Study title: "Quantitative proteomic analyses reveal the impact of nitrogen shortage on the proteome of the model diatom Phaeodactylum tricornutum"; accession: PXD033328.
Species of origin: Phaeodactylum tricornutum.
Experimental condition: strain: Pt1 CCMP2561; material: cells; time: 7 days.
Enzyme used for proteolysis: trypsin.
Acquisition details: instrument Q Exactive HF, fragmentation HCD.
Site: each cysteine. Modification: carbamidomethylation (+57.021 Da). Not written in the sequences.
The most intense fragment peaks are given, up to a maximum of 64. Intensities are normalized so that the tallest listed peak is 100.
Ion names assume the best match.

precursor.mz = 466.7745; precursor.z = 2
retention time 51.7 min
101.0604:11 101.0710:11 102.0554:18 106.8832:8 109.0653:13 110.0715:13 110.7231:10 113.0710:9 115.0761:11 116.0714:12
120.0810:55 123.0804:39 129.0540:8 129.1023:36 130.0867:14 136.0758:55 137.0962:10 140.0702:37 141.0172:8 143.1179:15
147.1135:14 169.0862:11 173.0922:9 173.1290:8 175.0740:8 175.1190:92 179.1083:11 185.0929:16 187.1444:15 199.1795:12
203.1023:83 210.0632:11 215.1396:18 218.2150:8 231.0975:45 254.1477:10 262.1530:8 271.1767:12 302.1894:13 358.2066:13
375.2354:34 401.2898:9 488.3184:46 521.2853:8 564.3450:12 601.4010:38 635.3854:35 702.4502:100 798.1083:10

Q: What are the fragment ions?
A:
- 175.1190: y1 +R
- 375.2354: y3 +SL
- 488.3184: y4 +L
- 601.4010: y5 +L
- 702.4502: y6 +T
- 231.0975: b2 +TE
- 271.1767: y2-NH3
- 358.2066: y3-NH3
- 203.1023: a2
- 187.1444: internal-TL-CO
- 215.1396: internal-TL
- 102.0554: imm. E

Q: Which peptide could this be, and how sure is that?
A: TETLLSLR, 99%

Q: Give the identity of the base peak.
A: m/z 702.4502 is due to y6, that is, the last 6 residues (TLLSLR), charge 1+.

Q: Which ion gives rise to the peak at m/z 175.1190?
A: The ion y1 accounts for m/z 175.1190: the last residue (R), charge 1+.

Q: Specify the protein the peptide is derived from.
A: Peptidase M20 dimerisation domain-containing protein (PTTT1_LOCUS24389, A0A8J9X2R5), residues 267 to 274.